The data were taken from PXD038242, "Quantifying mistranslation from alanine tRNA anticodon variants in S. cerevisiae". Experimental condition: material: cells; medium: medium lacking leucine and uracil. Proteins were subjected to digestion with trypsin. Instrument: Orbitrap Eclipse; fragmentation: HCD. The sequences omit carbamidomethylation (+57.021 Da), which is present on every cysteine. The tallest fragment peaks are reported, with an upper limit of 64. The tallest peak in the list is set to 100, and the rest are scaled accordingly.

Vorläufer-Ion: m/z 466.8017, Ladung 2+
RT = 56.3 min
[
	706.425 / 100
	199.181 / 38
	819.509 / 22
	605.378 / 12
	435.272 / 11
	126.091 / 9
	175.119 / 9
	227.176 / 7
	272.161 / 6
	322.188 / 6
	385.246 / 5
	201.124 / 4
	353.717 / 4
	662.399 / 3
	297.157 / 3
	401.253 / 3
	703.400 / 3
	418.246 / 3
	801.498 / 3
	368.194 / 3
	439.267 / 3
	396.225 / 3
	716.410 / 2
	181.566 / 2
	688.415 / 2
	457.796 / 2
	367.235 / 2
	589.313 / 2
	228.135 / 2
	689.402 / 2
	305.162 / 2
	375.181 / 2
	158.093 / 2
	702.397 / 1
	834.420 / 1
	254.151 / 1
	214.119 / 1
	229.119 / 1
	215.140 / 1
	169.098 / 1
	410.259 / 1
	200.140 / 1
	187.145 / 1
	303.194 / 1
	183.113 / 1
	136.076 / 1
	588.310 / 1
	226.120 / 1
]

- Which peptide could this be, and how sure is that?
  IITK(+42.01)LFR [0.99]

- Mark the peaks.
  - 175.119: y1
- 322.188: y2
- 435.272: y3
- 605.378: y4
- 303.194: y4^2+
- 706.425: y5
- 353.717: y5^2+
- 819.509: y6
- 410.259: y6^2+
- 227.176: b2
- 158.093: y1-17
- 305.162: y2-17
- 418.246: y3-17
- 688.415: y5-18
- 689.402: y5-17
- 801.498: y6-18
- 401.253: y6-18^2+
- 199.181: a2
- 457.796: precursor-18^2+
- 187.145: internal-IT-28
- 215.140: internal-IT
- 254.151: internal-TK(+42.01)-18
- 272.161: internal-TK(+42.01)
- 367.235: internal-ITK(+42.01)-18
- 385.246: internal-ITK(+42.01)
- 126.091: K(ac)-17 immonium

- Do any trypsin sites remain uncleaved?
  No missed sites.

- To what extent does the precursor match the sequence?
  The theoretical m/z is 466.8000, which gives an error of +3.6 ppm.